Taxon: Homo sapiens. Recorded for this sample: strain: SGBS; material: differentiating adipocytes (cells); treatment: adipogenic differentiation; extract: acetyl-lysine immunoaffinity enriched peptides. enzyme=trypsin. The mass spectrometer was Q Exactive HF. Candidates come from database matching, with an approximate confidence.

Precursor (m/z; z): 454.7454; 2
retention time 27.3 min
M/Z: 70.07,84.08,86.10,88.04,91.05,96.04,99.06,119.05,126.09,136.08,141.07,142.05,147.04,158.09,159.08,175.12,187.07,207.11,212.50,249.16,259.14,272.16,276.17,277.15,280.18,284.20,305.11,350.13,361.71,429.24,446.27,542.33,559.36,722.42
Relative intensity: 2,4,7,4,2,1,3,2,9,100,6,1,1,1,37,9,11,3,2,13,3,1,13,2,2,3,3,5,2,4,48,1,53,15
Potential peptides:
#1 DAYLK[+42.0106]TR (prob. 0.99)
Chemical formula: C40H65N11O13 | Error: -0.1 ppm | Explained intensity: 88% | Backbone bonds with an ion: 5 of 6 | Protein: Elongation factor 1-gamma (EEF1G, P26641) | Precursor neutral mass: 907.476 Da | Specificity: one end was not made by the enzyme
Identified fragments: 86.10 L/I immonium, 88.04 a1, 126.09 K(ac)-NH3 immonium, 136.08 Y immonium, 158.09 y1-NH3, 159.08 a2, 175.12 y1, 187.07 b2, 259.14 y2-NH3, 272.16 internal-K[+42.0106]T, 276.17 y2, 280.18 y4++, 284.20 internal-LK[+42.0106], 350.13 b3, 361.71 y5++, 429.24 y3-NH3, 446.27 y3, 542.33 y4-NH3, 559.36 y4, 722.42 y5